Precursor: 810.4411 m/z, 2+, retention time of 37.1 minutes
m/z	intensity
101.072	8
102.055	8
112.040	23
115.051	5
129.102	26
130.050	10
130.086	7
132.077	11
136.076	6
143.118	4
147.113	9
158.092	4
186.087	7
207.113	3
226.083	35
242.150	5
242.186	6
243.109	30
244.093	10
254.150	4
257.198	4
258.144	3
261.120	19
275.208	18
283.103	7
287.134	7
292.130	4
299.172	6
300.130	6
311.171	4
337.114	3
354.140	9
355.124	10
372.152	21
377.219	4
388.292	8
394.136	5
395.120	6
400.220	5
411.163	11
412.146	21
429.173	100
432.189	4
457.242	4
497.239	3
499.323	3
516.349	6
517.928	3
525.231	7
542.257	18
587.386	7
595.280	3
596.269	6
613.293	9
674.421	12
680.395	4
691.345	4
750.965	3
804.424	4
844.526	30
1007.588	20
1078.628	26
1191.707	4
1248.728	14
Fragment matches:
y1 147.113
y2 275.208
y3 388.292
y4 516.349
y5 587.386
y6 674.421
y8 844.526
y9 1007.588
y10 1078.628
y11 1191.707
y12 1248.728
b1 130.050
b2 244.093
b3 372.152
b4 429.173
b5 542.257
b6 613.293
y1-H2O 129.102
y1-NH3 130.086
y2-H2O 257.198
y4-NH3 499.323
b2-H2O 226.083
b3-H2O 354.140
b3-NH3 355.124
b4-H2O 411.163
b4-NH3 412.146
b5-NH3 525.231
b6-H2O 595.280
b6-NH3 596.269
a1 102.055
internal QG-CO 158.092
internal QG 186.087
internal QI 242.150
internal IK 242.186
internal NQ 243.109
internal GLS 258.144
internal SAQ 287.134
internal AYG 292.130
internal QGL 299.172
internal NQG 300.130
internal LSAQ 400.220
immonium Q 101.072
immonium Y 136.076
Putative peptide: [Acetyl]-SNQGLAYGLSAQIKK (prob. 99%)
PTMs: acetylation on the N-terminus
Molecular formula: C71H118N20O23
Calculated monoisotopic mass: 1618.8679 Da
Precursor mass error: -0.1 ppm
Explained intensity: 82%
Backbone bonds with an ion: 13 of 14
Neutral mass: 1618.868 Da

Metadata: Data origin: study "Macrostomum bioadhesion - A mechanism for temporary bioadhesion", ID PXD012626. The sample analysed here came from Macrostomum lignano. Conditions of this sample: strain: DV1. The sample was digested using trypsin. Fragmentation was carried out by HCD, with Q Exactive as the instrument.